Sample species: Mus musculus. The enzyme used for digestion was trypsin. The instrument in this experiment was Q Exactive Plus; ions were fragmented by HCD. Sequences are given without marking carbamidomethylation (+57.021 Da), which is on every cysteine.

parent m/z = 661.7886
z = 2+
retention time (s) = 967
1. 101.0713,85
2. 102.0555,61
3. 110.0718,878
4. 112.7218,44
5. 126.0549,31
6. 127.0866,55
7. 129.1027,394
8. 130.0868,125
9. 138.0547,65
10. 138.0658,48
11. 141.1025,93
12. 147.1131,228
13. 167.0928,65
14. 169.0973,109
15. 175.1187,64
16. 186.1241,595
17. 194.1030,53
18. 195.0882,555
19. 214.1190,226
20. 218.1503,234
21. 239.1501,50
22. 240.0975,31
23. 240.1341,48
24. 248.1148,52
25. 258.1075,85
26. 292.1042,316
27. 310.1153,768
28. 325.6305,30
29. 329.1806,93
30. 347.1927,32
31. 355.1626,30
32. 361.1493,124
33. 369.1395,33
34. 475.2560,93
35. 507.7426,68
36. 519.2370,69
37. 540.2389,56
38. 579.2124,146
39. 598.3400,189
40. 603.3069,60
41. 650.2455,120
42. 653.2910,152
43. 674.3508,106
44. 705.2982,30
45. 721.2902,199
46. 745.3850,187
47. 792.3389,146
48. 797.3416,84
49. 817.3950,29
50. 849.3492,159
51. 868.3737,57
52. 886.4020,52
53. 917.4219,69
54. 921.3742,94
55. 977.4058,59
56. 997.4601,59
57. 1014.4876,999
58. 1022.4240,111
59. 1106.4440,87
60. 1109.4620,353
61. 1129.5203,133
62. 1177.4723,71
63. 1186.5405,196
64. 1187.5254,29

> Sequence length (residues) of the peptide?
12 residues in total.

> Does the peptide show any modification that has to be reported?
Nope.

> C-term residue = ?
Lysine, i.e. K.

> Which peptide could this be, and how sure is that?
NVSTESGENEEK
Posterior probability: 99%

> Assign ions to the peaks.
ion	m/z
y1	147.1131
y4	519.2370
y6	705.2982
y7	792.3389
y8	921.3742
y9	1022.4240
y10	1109.4620
b2	214.1190
y1-H2O	129.1027
y1-NH3	130.0868
a2	186.1241
E immonium	102.0555

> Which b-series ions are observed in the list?
b2.

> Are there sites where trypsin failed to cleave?
Count: 0.

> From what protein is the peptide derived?
C-Jun-amino-terminal kinase-interacting protein 4 (Spag9, Q58A65), residues 327 to 338.